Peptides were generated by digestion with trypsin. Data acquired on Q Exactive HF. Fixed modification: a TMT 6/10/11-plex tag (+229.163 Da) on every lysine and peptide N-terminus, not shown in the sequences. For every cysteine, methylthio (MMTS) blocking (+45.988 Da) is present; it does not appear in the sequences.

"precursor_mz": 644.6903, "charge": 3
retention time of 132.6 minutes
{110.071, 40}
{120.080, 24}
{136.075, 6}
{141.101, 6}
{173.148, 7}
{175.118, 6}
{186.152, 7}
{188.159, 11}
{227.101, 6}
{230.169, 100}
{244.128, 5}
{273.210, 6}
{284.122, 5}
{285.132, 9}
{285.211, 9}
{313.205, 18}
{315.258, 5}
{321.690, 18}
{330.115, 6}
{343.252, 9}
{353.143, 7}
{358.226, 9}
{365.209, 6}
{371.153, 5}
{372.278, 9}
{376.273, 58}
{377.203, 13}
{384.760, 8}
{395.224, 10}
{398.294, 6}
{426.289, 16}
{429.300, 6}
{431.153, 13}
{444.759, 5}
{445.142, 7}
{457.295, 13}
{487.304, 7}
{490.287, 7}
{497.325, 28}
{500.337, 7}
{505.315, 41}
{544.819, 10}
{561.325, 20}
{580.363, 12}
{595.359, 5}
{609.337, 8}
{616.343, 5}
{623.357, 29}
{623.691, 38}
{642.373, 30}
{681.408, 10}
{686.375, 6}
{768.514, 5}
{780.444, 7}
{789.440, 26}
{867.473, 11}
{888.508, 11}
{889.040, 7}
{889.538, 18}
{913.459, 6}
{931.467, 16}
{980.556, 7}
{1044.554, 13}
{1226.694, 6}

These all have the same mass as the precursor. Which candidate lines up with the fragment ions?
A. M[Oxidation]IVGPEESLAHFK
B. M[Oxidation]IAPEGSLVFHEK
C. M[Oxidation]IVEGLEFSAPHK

Option B, M[Oxidation]IAPEGSLVFHEK. Matched ions (b and y): 3 for A, 15 for B and 5 for C.

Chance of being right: 99%
Peaks accounted for: 110.071 -> immonium H, 120.080 -> immonium F, 227.101 -> internal PE, 230.169 -> whole tag, 284.122 -> internal PEG, 285.132 -> internal FH, 321.690 -> y3(2+), 371.153 -> internal PEGS, 376.273 -> y1, 377.203 -> b1, 395.224 -> y4(2+), 426.289 -> b2-64, 444.759 -> y5(2+), 487.304 -> y2-18, 490.287 -> b2, 497.325 -> b3-64, 505.315 -> y2, 544.819 -> y7(2+), 561.325 -> b3, 623.357 -> precursor-64(3+), 623.691 -> precursor-64(3+)+i, 642.373 -> y3, 686.375 -> y10(2+), 780.444 -> b6-64, 789.440 -> y4, 867.473 -> b7-64, 888.508 -> y5, 913.459 -> b7-18, 931.467 -> b7, 980.556 -> b8-64, 1044.554 -> b8, 1226.694 -> b10-64